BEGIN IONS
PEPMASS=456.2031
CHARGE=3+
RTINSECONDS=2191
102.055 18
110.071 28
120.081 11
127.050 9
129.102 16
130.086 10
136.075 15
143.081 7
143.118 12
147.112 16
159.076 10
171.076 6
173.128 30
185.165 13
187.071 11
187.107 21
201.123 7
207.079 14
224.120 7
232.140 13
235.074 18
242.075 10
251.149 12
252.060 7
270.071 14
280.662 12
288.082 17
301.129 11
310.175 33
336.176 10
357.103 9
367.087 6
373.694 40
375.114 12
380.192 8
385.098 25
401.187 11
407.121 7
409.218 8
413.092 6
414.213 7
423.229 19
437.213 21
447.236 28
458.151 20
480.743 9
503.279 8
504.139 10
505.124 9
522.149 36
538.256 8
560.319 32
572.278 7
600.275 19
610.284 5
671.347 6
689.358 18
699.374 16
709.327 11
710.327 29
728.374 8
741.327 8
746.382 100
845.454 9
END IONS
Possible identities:
#1 M[Oxidation]SGDDVGELHYK	99%
Formula: C57H87N15O22S
Monoisotopic mass: 1365.5871 Da
Matched intensity: 67%
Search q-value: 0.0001
Protein: Proteasome subunit beta (AXG93_4542s1530, A0A176W2G2)
Protein positions: 246-257
Organism: Marchantia polymorpha
Measured neutral mass: 1365.587 Da
Peak annotations: y6 (746.382) | y6²⁺ (373.694) | b5 (522.149) | y2 (310.175) | y4 (560.319) | imm(H) (110.071) | y3 (447.236) | int. GELH (437.213) | b5-CH4SO (458.151) | y7²⁺ (423.229) | imm(E) (102.055) | y5 (689.358) | b2 (235.074) | int. GDD (288.082) | y1 (147.112) | y1-H2O (129.102) | imm(Y) (136.075) | a2 (207.079) | y4²⁺ (280.662) | int. SGDD (375.114) | int. LH (251.149) | int. HY (301.129) | int. GE (187.071) | b5-H2O (504.139) | y1-NH3 (130.086) | y5-H2O²⁺ (336.176) | int. GE-CO (159.076) | y8²⁺ (480.743) | y7 (845.454) | int. ELH (380.192) | y6-H2O (728.374) | y9²⁺ (538.256) | b4 (407.121) | int. LHY (414.213) | y3²⁺ (224.120) | y5-H2O (671.347) | b2-CH4SO (171.076) | y11²⁺ (610.284)

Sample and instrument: Derived from Marchantia polymorpha. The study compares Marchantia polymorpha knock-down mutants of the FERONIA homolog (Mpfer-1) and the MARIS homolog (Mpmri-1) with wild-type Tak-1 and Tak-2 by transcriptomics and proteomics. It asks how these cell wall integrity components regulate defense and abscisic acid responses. Thalli with rhizoids ground, urea/DTT extraction, chloroform-methanol precipitation, trypsin digest; pooled library SCX StageTip fractionation; EASY-nLC 1200 C18 nanoLC, Q Exactive Plus, data-dependent Top15 HCD. Experimental condition: run type: fraction series; material: thallus with rhizoids; pooled conditions: Tak-1, Tak-2, Mpfer-1, Mpmri-1; extract: strong cation exchange fractionation; fraction: SCX fraction 6. The digest was prepared with trypsin. The peptide ions were fragmented by HCD; the mass spectrometer was Q Exactive Plus.